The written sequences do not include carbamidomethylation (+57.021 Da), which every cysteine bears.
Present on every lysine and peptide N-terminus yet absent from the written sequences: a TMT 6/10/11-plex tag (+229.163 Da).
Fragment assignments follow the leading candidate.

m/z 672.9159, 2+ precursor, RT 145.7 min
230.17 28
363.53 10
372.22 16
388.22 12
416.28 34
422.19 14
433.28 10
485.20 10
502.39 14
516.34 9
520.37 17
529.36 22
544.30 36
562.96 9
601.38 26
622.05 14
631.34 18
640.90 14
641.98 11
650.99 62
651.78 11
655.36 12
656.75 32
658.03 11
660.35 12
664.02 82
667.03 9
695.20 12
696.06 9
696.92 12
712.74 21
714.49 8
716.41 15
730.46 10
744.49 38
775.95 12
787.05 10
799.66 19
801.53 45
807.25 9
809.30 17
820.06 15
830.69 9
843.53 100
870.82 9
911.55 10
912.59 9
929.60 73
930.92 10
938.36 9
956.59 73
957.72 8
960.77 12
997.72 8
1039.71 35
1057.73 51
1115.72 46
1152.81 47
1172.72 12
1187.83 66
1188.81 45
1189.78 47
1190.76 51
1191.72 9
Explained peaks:
ion	m/z
y3-NH3	372.22
a1	388.22
b1	416.28
y4	502.39
a2	516.34
b2	544.30
y5	601.38
b3	631.34
precursor-H2O++	664.02
y6	714.49
a4	716.41
b4	744.49
y7	801.53
b5	843.53
y8-H2O	911.55
y8	929.60
b6	956.59
b6 isotope	957.72
b7	1057.73
Sequence: WQSLVLTIR
Est. probability: 99%
PTMs: only the fixed ones
Monoisotopic mass: 1343.8128 Da
Species: Homo sapiens
Observed mass: 1343.817 Da
Stretches of unproven order: I8-R9

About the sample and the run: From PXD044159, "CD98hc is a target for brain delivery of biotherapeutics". Organism(s): Homo sapiens. The digestion used trypsin. Precursors were fragmented using CID; instrument: Orbitrap Fusion. Expect fragment mass errors of up to 0.5 m/z.